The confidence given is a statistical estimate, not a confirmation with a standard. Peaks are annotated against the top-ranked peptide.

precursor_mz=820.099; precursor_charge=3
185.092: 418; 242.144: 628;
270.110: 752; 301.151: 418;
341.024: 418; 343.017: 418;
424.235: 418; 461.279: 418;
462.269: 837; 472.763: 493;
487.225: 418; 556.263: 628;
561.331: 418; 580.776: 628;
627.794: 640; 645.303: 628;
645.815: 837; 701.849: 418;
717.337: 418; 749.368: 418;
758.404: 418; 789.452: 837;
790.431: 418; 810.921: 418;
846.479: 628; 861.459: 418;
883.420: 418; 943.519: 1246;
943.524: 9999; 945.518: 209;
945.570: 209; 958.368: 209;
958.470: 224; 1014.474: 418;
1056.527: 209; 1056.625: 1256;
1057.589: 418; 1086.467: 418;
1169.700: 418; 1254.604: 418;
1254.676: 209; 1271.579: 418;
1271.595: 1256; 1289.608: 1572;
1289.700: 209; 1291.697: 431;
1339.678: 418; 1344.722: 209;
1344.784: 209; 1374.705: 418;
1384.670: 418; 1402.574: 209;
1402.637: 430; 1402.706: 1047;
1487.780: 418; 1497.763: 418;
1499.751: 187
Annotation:
- b11, 1289.608
- y10, 1056.625
- b11-H2O, 1271.595
- y9, 943.519
- b12, 1402.706
- y4, 462.269
- y7, 789.452
- internal-PGD, 270.110
- b10²⁺, 580.776
- b11²⁺, 645.303
- y8, 846.479
- b3, 301.151
- b4, 487.225
- y5, 561.331
- b12²⁺, 701.849
- b13-H2O²⁺, 749.368
- y11, 1169.700
- b12-H2O, 1384.670
- b13-H2O, 1497.763
- b8, 958.470
Match: DGKWTQLETTELLPGDIVSVTR (prob. 0.99)
Mods: none
Monoisotopic mass: 2457.2751 Da
Bonds covered: 11 of 21
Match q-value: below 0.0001

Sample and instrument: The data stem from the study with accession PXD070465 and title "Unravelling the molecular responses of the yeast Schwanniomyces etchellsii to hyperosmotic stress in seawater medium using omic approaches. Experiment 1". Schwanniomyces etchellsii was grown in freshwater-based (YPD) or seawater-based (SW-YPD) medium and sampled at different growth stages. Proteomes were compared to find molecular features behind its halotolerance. Experimental condition: organism: Schwanniomyces etchellsii; strain: CECT 11406; material: yeast cells. Proteolysis was carried out with trypsin. Acquisition was done on TripleTOF 6600+.